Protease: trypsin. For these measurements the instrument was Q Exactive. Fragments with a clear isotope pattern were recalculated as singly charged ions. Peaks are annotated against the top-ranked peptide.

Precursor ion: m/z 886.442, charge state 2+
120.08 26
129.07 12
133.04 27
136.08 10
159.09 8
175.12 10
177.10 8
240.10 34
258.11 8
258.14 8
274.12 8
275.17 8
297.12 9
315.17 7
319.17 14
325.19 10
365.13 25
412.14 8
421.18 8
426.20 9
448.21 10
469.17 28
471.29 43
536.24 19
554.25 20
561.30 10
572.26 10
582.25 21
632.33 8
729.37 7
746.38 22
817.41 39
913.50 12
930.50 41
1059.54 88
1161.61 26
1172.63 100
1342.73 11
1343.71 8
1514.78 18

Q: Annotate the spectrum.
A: y1 +R 175.12; y3 +SG 319.17; y4 +E 448.21; y5 +L 561.30; y6 +A 632.33; y7 +N 746.38; y8 +A 817.41; y9 +L 930.50; y10 +E 1059.54; y11 +I 1172.63; y13 +GI 1342.73; y15 +GD 1514.78; b2 +EQ 258.11; b2-H2O 240.10; b3-H2O 297.12; b4-H2O 412.14; b5-H2O 469.17; b6-H2O 582.25

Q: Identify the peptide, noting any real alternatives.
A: EQGDGIIELANALESGR
Confidence: 99%
Next best: none found

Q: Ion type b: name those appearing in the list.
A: b2.

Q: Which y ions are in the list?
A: y1, y3, y4, y5, y6, y7, y8, y9, y10, y11, y13 and y15.

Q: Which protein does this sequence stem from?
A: Uncharacterized protein LOC767682 (sb:cb283, Q08CQ0), residues 159 to 175.